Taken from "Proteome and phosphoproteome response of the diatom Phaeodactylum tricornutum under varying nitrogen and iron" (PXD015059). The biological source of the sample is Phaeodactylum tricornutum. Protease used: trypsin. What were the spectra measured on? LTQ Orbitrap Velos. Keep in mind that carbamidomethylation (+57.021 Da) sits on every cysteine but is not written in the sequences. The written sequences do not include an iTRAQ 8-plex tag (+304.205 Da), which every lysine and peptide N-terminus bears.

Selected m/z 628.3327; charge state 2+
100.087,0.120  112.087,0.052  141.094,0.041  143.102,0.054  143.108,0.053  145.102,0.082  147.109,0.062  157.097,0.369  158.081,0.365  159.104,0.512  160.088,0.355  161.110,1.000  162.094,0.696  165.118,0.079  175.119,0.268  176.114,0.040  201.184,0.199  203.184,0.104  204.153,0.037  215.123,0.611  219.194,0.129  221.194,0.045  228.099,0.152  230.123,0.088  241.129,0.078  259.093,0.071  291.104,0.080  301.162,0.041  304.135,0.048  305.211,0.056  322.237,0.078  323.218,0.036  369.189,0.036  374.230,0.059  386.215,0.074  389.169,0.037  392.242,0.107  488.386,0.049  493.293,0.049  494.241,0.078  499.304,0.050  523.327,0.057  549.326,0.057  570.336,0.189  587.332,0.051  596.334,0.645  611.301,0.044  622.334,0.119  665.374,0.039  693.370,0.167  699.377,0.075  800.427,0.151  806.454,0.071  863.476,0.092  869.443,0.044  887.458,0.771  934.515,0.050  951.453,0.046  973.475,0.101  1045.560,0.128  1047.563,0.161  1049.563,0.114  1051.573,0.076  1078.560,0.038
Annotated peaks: {"y1 +R": 175.119, "b1 +S": 392.242, "b2 +T": 493.293, "b3 +E": 622.334, "b4 +A": 693.370, "b5 +L": 806.454, "b6 +G": 863.476, "b7 +A": 934.515, "y4-CH4SO": 386.215, "y6-CH4SO": 570.336, "y7-CH4SO": 699.377, "y8-CH4SO": 800.427, "a4": 665.374, "prec-CH4SO^2": 596.334, "immonium R-NH3": 112.087, "tag ion": 305.211}
Best match: STEALGAM[+15.9949]R
How sure: very likely
Modified residues: oxidation on M8
Molecular formula: C44[13C]7H90N15[15N]O18S
Monoisotopic mass: 1254.6545 Da
Mass error: -2.9 ppm
Matched intensity: 22%
Protein match: ABC transmembrane type-1 domain-containing protein (PTTT1_LOCUS45490, A0A8J9SH55)
Position in protein: 235-243
Organism: Phaeodactylum tricornutum
Precursor neutral mass: 1254.651 Da